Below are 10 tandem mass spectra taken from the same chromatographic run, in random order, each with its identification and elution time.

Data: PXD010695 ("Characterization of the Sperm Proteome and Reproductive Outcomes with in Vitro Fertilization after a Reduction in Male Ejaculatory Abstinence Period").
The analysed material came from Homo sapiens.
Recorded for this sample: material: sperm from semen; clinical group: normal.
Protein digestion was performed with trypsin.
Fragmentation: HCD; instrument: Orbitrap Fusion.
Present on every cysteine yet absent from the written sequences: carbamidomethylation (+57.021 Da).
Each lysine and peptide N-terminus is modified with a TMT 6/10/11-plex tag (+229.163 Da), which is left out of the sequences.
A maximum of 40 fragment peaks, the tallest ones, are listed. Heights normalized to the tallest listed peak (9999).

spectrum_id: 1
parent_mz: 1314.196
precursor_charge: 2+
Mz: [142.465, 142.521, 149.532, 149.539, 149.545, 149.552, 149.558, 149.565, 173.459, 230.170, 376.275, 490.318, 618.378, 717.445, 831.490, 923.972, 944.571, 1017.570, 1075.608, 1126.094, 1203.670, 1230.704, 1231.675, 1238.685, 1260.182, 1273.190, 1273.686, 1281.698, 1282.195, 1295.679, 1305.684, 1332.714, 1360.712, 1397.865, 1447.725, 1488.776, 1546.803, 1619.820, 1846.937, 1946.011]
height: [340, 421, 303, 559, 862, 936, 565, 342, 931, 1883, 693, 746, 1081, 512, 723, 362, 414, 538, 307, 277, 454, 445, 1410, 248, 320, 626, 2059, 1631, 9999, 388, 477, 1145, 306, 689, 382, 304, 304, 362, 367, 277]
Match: M(+15.99)SMKEVDEQMLNVQNK (prob. 90%) or MSM(+15.99)KEVDEQMLNVQNK (prob. 10%)
The doubt is over which residue is modified.
Peak labels under the best match: cleaved tag at 230.170, y1 at 376.275, y2 at 490.318, y3 at 618.378, y4 at 717.445, y5 at 831.490, y6 at 944.571, y7 at 1075.608, y15++ at 1126.094, y8 at 1203.670, b7-CH4SO at 1231.675, precursor-CH4SO++ at 1282.195, b7 at 1295.679, precursor-NH3++ at 1305.684, y9 at 1332.714, b8-CH4SO at 1360.712, y10 at 1447.725, b9-CH4SO at 1488.776, y11 at 1546.803, b10-CH4SO at 1619.820, b12-CH4SO at 1846.937, b13-CH4SO at 1946.011
RT: 24.2 min

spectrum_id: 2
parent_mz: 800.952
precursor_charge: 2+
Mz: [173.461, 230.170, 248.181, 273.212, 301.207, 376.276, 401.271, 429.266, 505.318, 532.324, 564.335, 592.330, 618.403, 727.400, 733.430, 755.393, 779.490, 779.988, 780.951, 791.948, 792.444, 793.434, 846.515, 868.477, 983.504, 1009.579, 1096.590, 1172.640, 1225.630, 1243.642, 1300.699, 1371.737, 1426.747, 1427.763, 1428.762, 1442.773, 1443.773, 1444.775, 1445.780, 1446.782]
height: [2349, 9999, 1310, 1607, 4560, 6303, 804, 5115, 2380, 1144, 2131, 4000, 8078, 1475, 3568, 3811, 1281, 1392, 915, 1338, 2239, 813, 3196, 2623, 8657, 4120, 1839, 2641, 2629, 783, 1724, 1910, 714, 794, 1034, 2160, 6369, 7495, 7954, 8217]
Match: AQYYLDLEK (prob. 99%)
Peak labels: cleaved tag at 230.170, a1 at 273.212, b1 at 301.207, y1 at 376.276, a2 at 401.271, b2 at 429.266, y2 at 505.318, a3 at 564.335, b3 at 592.330, y3 at 618.403, a4 at 727.400, y4 at 733.430, b4 at 755.393, precursor-H2O++ at 791.948, precursor-NH3++ at 792.444, y5 at 846.515, b5 at 868.477, b6 at 983.504, y6 at 1009.579, b7 at 1096.590, y7 at 1172.640, b8 at 1225.630, y8 at 1300.699
RT: 27.4 min

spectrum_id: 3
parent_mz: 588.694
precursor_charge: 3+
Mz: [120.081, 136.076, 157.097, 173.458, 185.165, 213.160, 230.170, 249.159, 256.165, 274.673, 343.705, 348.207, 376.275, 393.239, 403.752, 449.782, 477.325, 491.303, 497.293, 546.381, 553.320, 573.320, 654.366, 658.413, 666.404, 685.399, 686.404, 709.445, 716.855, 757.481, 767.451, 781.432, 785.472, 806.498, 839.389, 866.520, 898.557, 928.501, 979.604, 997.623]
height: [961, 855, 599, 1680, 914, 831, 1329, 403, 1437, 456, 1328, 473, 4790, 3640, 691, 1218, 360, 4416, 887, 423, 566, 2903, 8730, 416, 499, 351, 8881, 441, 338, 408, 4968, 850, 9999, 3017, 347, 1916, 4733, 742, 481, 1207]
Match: GTGGALVLVLYDK (prob. 99%)
Peak labels: imm Y at 136.076, internal LV-CO at 185.165, internal LV at 213.160, cleaved tag at 230.170, y1 at 376.275, y2 at 491.303, b5 at 573.320, y3 at 654.366, a6 at 658.413, b6 at 686.404, a7 at 757.481, y4 at 767.451, b7 at 785.472, y5 at 866.520, b8 at 898.557, y6 at 979.604, b9 at 997.623
RT: 33.2 min

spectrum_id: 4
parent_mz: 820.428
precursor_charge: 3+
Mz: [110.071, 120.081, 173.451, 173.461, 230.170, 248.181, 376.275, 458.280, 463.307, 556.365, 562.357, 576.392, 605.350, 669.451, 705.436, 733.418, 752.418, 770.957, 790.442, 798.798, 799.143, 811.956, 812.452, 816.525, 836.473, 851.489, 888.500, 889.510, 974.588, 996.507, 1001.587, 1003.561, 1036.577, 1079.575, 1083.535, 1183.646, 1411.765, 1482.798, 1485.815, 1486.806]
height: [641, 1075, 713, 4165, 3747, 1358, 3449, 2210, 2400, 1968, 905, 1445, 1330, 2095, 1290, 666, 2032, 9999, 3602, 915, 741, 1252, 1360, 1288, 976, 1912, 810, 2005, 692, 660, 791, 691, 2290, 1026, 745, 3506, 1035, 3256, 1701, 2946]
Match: GGLVLFSANSNSSCMELSK (prob. 99%)
Peak labels: imm F at 120.081, cleaved tag at 230.170, y1 at 376.275, y2 at 463.307, b4 at 556.365, y3 at 576.392, b5 at 669.451, y4 at 705.436, b6 at 816.525, y5 at 836.473, b8 at 974.588, y6 at 996.507, y7 at 1083.535
RT: 30.9 min

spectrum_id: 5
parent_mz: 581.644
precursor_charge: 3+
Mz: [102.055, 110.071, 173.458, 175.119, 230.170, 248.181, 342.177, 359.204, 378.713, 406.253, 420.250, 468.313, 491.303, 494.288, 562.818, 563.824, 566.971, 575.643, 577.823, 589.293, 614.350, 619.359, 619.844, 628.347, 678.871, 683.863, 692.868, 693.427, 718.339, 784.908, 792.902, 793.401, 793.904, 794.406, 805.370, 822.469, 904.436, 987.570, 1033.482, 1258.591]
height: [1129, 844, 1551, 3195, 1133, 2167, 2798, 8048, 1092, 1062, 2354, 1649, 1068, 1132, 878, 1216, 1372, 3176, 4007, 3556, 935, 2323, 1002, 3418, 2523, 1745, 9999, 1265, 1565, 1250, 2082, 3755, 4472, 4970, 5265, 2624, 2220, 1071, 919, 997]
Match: VRPQEVSETEPSR (prob. 99%)
Peak labels: imm E at 102.055, y1 at 175.119, cleaved tag at 230.170, y3-NH3 at 342.177, y3 at 359.204, b5++ at 420.250, b2-NH3 at 468.313, precursor-H2O+++ at 575.643, b8++ at 577.823, y5 at 589.293, b9++ at 628.347, b10-H2O++ at 683.863, b10++ at 692.868, b4-NH3 at 693.427, y6 at 718.339, b12++ at 784.908, y7 at 805.370, b5-NH3 at 822.469, y8 at 904.436, y9 at 1033.482, y11 at 1258.591
RT: 12.2 min

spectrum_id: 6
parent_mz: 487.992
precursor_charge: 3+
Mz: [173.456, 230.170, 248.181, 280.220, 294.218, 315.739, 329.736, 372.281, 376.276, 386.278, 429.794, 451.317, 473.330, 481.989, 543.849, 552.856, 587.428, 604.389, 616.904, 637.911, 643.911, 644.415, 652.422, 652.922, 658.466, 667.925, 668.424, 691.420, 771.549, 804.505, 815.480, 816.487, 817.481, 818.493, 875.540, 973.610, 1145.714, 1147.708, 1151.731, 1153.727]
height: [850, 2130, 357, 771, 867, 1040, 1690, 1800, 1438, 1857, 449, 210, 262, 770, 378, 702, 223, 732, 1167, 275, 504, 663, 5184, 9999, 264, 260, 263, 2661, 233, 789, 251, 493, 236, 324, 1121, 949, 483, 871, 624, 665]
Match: KAISDLK (prob. 99%)
Peak labels: cleaved tag at 230.170, b1++ at 294.218, b2++ at 329.736, y1 at 376.276, b3++ at 386.278, b4++ at 429.794, precursor-H2O+++ at 481.989, b6++ at 543.849, b1 at 587.428, y3 at 604.389, b2 at 658.466, y4 at 691.420, b3 at 771.549, y5 at 804.505, y6 at 875.540, b5 at 973.610
RT: 19.0 min

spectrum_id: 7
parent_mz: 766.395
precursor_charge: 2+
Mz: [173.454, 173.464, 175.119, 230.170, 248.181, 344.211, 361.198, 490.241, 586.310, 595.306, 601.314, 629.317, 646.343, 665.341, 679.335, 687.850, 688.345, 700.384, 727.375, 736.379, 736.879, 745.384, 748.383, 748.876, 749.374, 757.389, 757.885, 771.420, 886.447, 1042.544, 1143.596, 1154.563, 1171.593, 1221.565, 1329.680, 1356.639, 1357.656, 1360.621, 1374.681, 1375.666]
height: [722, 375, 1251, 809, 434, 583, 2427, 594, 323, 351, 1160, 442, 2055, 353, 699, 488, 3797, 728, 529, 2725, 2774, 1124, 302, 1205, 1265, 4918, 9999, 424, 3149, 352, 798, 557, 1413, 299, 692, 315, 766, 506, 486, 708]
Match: NQEVADREWR (prob. 99%)
Peak labels: y1 at 175.119, cleaved tag at 230.170, b1 at 344.211, y2 at 361.198, y3 at 490.241, b3 at 601.314, y4-NH3 at 629.317, y4 at 646.343, b9++ at 679.335, b4 at 700.384, precursor-H2O++ at 757.389, precursor-NH3++ at 757.885, b5 at 771.420, b6 at 886.447, b7 at 1042.544, a8 at 1143.596, b8-NH3 at 1154.563, b8 at 1171.593, a9 at 1329.680, b9 at 1357.656
RT: 14.6 min

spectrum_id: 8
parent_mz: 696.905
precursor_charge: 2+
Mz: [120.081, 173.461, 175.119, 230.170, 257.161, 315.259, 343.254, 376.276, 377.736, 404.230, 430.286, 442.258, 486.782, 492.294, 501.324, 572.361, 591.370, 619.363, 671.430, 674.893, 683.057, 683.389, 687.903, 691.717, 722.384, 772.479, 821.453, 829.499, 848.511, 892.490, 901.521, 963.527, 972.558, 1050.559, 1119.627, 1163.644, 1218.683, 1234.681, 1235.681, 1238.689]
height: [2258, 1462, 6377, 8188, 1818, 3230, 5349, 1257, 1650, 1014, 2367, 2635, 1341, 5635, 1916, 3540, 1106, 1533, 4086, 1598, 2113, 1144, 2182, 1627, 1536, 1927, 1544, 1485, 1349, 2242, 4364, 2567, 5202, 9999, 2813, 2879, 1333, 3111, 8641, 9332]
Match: LSAAVTEAFVR (prob. 99%)
Peak labels: imm F at 120.081, y1 at 175.119, cleaved tag at 230.170, y2-NH3 at 257.161, a1 at 315.259, b1 at 343.254, y3-NH3 at 404.230, b2 at 430.286, y4 at 492.294, b3 at 501.324, b4 at 572.361, b5 at 671.430, precursor-H2O++ at 687.903, y6 at 722.384, b6 at 772.479, y7 at 821.453, y8 at 892.490, b7 at 901.521, y9 at 963.527, b8 at 972.558, y10 at 1050.559, b9 at 1119.627, b10 at 1218.683
RT: 29.1 min

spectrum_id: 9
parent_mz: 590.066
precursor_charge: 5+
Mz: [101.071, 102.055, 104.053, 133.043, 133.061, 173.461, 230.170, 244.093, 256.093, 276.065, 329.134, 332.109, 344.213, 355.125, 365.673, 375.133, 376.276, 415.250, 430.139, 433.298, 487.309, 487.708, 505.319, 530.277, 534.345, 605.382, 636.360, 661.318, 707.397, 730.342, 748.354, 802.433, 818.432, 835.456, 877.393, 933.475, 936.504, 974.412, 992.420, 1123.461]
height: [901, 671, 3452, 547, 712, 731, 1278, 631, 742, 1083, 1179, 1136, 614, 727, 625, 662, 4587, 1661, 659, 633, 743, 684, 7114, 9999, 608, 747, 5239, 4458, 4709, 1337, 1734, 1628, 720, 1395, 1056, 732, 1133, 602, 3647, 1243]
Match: NADMSEDMQQDAVDCATQAMEK (prob. 99%)
Peak labels: imm Q at 101.071, imm E at 102.055, imm M at 104.053, imm C(cam) at 133.043, cleaved tag at 230.170, internal QD at 244.093, internal DC at 276.065, internal SED at 332.109, b1 at 344.213, internal DMQ at 375.133, y1 at 376.276, b2 at 415.250, y2-H2O at 487.309, y2 at 505.319, b3 at 530.277, y3 at 636.360, b4 at 661.318, y4 at 707.397, b5-H2O at 730.342, b5 at 748.354, y5-NH3 at 818.432, y5 at 835.456, b6 at 877.393, y6 at 936.504, b7-H2O at 974.412, b7 at 992.420, b8 at 1123.461
RT: 29.3 min

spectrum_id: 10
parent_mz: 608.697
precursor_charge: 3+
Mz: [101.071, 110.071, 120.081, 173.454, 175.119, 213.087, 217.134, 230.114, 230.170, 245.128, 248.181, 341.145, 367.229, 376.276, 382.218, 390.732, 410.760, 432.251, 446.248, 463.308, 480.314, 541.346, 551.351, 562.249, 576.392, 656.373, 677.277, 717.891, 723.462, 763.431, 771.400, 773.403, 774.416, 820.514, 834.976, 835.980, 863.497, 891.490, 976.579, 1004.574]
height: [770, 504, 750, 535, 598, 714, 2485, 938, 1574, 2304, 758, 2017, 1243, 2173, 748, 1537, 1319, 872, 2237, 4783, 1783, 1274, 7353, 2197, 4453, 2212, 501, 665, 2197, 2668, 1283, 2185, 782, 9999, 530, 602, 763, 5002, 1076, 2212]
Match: HLAPDQIPFISK (prob. 99%)
Peak labels: imm Q at 101.071, imm H at 110.071, imm F at 120.081, internal PD at 213.087, internal PF-CO at 217.134, cleaved tag at 230.170, internal PF at 245.128, internal PDQ at 341.145, b1 at 367.229, y1 at 376.276, b5++ at 382.218, y5++ at 410.760, b6++ at 446.248, y2 at 463.308, b2 at 480.314, b3 at 551.351, y3 at 576.392, y4 at 723.462, b5 at 763.431, y5 at 820.514, a6 at 863.497, b6 at 891.490, a7 at 976.579, b7 at 1004.574
RT: 27.0 min